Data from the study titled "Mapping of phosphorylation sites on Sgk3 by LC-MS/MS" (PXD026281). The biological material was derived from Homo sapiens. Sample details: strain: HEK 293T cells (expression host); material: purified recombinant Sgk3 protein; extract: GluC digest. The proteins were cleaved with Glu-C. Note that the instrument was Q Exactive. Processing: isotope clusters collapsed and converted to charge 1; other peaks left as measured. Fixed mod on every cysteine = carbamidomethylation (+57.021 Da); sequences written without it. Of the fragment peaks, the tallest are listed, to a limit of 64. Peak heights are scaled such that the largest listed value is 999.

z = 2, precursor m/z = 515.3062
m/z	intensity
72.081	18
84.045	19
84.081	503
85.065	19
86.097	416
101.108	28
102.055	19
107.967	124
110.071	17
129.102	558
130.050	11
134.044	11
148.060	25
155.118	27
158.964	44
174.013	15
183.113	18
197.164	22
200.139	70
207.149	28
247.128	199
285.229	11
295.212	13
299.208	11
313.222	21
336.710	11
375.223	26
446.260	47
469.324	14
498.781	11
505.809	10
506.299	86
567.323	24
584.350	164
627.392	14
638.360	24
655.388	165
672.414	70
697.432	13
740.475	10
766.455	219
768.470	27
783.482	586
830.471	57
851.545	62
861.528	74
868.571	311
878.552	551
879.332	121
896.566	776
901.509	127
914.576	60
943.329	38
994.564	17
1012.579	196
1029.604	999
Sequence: KALRDAKLD
Assignment confidence: secure, 99%
Molecular formula: C44H80N14O14; Calculated mass: 1028.5978 Da; Share of listed intensity explained: 77%; Bond coverage: 8 of 8; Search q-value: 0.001; Precursor neutral mass: 1028.598 Da; Termini: one end was not made by the enzyme; Residues whose order the peaks leave open: none
Labelled peaks:
72.081	18	unassigned
84.045	19	unassigned
84.081	503	K-NH3 immonium
85.065	19	unassigned
86.097	416	L/I immonium
101.108	28	a(1)
102.055	19	unassigned
107.967	124	unassigned
110.071	17	unassigned
129.102	558	unassigned
130.050	11	unassigned
134.044	11	y(1)
148.060	25	unassigned
155.118	27	unassigned
158.964	44	unassigned
174.013	15	unassigned
183.113	18	b(2)-NH3
197.164	22	unassigned
200.139	70	b(2)
207.149	28	unassigned
247.128	199	y(2)
285.229	11	a(3)
295.212	13	b(3)-H2O
299.208	11	unassigned
313.222	21	b(3)
336.710	11	unassigned
375.223	26	y(3)
446.260	47	y(4)
469.324	14	b(4)
498.781	11	unassigned
505.809	10	unassigned
506.299	86	parent-H2O 2+
567.323	24	b(5)-NH3
584.350	164	b(5)
627.392	14	a(6)
638.360	24	b(6)-NH3
655.388	165	b(6)
672.414	70	unassigned
697.432	13	unassigned
740.475	10	unassigned
766.455	219	b(7)-NH3
768.470	27	unassigned
783.482	586	b(7)
830.471	57	y(7)
851.545	62	unassigned
861.528	74	unassigned
868.571	311	a(8)
878.552	551	b(8)-H2O
879.332	121	unassigned
896.566	776	b(8)
901.509	127	y(8)
914.576	60	unassigned
943.329	38	unassigned
994.564	17	unassigned
1012.579	196	unassigned
1029.604	999	parent